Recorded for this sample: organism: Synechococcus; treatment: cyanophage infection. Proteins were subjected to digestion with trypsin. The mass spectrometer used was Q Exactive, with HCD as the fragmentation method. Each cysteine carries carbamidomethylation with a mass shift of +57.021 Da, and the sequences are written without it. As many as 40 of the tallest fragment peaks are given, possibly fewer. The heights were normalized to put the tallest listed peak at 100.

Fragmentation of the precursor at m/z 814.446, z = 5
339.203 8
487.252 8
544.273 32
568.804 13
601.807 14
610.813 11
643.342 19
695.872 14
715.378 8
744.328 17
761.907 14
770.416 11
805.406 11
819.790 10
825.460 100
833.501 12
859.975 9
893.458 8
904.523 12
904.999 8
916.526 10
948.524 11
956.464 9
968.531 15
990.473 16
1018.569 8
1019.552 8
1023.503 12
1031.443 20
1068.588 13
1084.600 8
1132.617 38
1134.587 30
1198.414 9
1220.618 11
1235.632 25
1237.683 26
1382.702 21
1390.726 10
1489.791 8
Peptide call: no peptide assigned
Neutral mass: 4067.194 Da